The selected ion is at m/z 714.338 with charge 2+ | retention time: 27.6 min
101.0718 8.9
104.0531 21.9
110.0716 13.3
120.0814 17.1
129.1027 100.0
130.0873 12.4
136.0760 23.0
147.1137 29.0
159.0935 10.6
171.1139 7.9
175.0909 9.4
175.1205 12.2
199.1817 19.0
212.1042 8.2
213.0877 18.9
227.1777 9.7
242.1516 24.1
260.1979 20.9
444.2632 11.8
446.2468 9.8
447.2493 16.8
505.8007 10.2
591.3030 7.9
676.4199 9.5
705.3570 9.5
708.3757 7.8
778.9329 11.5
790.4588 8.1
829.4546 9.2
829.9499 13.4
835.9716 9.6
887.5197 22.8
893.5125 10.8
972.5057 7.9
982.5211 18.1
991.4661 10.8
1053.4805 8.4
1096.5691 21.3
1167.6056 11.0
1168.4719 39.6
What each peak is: 104.0531 is imm. M, 120.0814 is imm. F, 129.1027 is y1-H2O, 130.0873 is y1-NH3, 147.1137 is y1, 159.0935 is imm. W, 260.1979 is y2, 591.3030 is y9^2, 1168.4719 is b9
Proposed peptide: MDRFSTWEDLK
Match confidence: probable
Formula: C63H94N16O20S | Theoretical neutral mass: 1426.6551 Da | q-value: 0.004 | Order not fixed by the main ion series: M1-D2, R3-D9

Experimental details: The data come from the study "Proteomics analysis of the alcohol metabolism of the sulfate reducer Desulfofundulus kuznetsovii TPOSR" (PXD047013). Biological source: Desulfofundulus sp. TPOSR. The sample: strain: TPOSR (DSM 110707); genome: GCF_011393055.1; material: cells; treatment: lactate (20 mM) as electron donor; time: mid-exponential phase. The protein sample was treated with trypsin for digestion. Instrument and fragmentation method: Orbitrap Exploris 480, HCD.